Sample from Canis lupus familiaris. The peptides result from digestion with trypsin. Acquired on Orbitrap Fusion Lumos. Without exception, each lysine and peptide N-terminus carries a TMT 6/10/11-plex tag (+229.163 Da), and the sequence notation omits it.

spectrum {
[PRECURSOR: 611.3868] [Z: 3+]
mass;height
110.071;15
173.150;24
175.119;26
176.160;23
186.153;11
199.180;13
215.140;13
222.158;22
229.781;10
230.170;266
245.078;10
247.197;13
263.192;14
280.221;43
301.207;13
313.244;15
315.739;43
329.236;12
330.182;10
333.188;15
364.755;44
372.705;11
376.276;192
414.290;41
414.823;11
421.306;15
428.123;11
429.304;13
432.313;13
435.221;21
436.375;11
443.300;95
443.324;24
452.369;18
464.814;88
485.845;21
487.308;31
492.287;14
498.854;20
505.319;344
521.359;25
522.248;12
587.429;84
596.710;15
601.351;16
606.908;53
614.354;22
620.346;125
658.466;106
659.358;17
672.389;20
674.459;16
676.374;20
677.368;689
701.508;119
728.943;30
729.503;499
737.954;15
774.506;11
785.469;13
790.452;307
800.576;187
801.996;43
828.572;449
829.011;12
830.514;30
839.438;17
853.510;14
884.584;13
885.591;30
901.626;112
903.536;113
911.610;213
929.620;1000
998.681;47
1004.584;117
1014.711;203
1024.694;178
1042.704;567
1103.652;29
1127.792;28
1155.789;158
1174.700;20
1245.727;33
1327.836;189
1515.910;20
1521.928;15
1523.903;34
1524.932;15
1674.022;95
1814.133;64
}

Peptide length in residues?
Peptide length = 11 residues.

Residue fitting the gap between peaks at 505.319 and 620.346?
Observed 115.027, residue mass 115.027, matched to aspartate (D).

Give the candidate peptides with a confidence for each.
1. KAAVTLLGDEK, 99%

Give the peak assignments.
y1	376.276
y2	505.319
y3	620.346
y4	677.368
y5	790.452
y6	903.536
y7	1004.584
y8	1103.652
y9	1174.700
y10	1245.727
b1	587.429
b2	658.466
b3	729.503
b4	828.572
b5	929.620
b6	1042.704
b7	1155.789
b8 2+	606.908
b9	1327.836
b10 2+	728.943
y2-H2O	487.308
y4-H2O	659.358
y4-H2O 2+	330.182
b5-H2O	911.610
b6-H2O	1024.694
a3	701.508
a4	800.576
a5	901.626
a6	1014.711
a7	1127.792
int(TL)	215.140
int(DE)	245.078
cleaved tag	230.170